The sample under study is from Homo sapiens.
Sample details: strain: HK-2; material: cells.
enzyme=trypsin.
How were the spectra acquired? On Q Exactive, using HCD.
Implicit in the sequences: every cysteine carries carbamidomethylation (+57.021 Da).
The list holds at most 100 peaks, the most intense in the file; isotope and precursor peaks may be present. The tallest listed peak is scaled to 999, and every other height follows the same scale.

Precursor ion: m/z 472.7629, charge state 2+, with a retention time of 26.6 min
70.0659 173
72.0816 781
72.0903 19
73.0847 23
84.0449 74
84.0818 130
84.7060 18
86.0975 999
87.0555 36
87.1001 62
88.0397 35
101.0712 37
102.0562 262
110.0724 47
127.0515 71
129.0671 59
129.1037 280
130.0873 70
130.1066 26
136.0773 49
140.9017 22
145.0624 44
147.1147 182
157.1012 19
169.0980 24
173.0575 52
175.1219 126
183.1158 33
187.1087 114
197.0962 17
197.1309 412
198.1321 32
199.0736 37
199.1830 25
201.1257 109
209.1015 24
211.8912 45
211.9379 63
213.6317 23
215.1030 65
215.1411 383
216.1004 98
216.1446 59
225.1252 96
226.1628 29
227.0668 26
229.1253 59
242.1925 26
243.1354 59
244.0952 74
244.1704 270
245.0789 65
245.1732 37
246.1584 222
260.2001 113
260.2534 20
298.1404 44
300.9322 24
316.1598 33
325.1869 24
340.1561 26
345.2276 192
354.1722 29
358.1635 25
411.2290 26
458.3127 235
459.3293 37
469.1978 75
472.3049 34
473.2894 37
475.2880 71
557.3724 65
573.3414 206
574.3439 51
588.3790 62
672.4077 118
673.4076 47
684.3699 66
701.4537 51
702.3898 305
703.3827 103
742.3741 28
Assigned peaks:
72.0816 → immonium V
73.0847 → immonium V M+1
84.0449 → immonium E-H2O
86.0975 → immonium L/I
87.1001 → immonium L/I M+1
88.0397 → immonium D
102.0562 → a1
175.1219 → y1
215.1411 → a2
216.1446 → a2 M+1
225.1252 → b2-H2O
227.0668 → internal ED-H2O
243.1354 → b2
245.0789 → internal ED
246.1584 → y2
340.1561 → internal IED-H2O
345.2276 → y3
354.1722 → b3-H2O
358.1635 → internal IED
458.3127 → y4
469.1978 → b4-H2O
573.3414 → y5
574.3439 → y5 M+1
684.3699 → y6-H2O
702.3898 → y6
Likeliest peptide: EIEDLVAR 99%
Elemental formula: C40H69N11O15; Cleavages seen: 6 of 7; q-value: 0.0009; From protein: Dolichyl-diphosphooligosaccharide--protein glycosyltransferase subunit 2 (RPN2, P04844); Residues: 183-190; Species: Homo sapiens; Observed mass: 943.511 Da; Order not fixed by the main ion series: E1-I2